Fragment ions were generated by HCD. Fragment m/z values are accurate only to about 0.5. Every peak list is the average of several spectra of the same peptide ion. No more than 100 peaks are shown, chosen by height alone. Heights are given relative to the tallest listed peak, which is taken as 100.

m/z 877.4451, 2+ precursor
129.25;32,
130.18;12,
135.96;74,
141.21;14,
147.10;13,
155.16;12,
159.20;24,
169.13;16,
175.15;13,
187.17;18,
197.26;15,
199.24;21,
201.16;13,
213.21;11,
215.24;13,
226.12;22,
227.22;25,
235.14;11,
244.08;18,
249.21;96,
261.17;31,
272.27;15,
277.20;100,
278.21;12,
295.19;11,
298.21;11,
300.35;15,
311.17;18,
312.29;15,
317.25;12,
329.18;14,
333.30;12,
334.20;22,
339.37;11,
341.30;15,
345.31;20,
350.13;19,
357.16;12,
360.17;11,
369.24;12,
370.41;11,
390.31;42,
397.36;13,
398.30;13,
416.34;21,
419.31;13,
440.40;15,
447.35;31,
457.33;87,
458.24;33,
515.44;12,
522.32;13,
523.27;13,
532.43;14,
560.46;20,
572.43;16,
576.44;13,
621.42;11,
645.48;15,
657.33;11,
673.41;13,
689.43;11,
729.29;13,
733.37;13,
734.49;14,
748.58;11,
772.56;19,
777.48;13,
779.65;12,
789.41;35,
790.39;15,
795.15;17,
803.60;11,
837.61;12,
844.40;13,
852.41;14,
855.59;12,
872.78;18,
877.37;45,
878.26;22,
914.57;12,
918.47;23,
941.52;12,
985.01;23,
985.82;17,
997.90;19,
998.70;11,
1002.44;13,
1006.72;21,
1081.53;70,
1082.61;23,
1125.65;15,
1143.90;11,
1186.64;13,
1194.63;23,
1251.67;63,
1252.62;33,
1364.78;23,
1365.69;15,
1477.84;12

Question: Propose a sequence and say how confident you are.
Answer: YIILGIYEGC[Carbamidomethyl]DPVNK [99%]

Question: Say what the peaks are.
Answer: b2 277.20 | a2 249.21 | y4 457.33 | y9 1081.53 | y11 1251.67 | b3 390.31 | y7 789.41 | y4 M+1 458.24 | y11 M+1 1252.62 | y1-H2O 129.25 | y2 261.17 | y8 918.47 | y9 M+1 1082.61 | y10 1194.63 | y12 1364.78 | b5 560.46 | y5 572.43 | y12 M+1 1365.69 | y7 M+1 790.39 | a6 645.48 | a5 532.43 | b6 673.41 | y1 147.10 | y13 1477.84 | y3 360.17

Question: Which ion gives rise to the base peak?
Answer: The peak at m/z 277.20 comes from b2, that is, the first 2 residues (YI), charge 1+.

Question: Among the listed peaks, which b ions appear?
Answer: b2, b3, b5 and b6.

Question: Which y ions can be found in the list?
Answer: y1, y2, y3, y4, y5, y7, y8, y9, y10, y11, y12 and y13.

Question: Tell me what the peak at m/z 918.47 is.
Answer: The peak at m/z 918.47 comes from y8, that is, the last 8 residues (EGCDPVNK), charge 1+.